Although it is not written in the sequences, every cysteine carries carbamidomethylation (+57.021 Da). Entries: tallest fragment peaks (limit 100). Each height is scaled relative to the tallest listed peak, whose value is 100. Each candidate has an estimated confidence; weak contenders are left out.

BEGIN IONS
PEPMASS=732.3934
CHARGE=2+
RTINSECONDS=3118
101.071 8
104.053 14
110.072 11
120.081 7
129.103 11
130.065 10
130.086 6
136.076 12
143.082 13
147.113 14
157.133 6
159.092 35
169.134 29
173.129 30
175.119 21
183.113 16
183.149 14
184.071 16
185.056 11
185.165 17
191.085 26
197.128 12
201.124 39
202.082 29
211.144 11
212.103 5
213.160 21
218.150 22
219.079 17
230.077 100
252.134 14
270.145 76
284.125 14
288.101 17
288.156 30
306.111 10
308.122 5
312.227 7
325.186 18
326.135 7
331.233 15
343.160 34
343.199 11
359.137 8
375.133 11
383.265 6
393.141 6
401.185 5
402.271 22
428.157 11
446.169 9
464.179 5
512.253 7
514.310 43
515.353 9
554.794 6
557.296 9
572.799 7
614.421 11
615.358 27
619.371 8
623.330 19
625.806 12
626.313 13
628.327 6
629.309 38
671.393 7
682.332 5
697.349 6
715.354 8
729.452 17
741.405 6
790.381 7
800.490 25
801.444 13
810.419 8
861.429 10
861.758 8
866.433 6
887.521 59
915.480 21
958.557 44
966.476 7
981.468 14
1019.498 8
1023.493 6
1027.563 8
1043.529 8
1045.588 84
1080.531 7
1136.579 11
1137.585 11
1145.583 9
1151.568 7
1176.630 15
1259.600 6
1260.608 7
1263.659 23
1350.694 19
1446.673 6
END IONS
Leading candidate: ISSMSASADVLALAK
Confidence: near certain, 99%
Lower-ranked matches: n/a
Modifications: none; Molecular formula: C62H110N16O22S; Monoisotopic mass: 1462.7701 Da; Error: +1.4 ppm; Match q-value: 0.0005; Taxon: Psylliodes chrysocephalus; Specificity: one end was not made by the enzyme; Order taken from the database: none
Assignments: imm. M 104.053, y1-H2O 129.103, y1-NH3 130.086, y1 147.113, a2 173.129, b2-H2O 183.113, b2 201.124, y2 218.150, b3-H2O 270.145, int. SSM-H2O 288.101, b3 288.156, int. SSM 306.111, y3 331.233, int. SSMS 393.141, b4-H2O 401.185, y4 402.271, y5 515.353, y6 614.421, y13-H2O 2+ 623.330, y7 729.452, y8 800.490, y9 887.521, y10 958.557, y11 1045.588, y12 1176.630, y13 1263.659, y14 1350.694

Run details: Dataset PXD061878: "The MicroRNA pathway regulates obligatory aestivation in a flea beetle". Sample organism: Psylliodes chrysocephalus. enzyme=trypsin. Acquisition details: instrument Q Exactive, fragmentation HCD.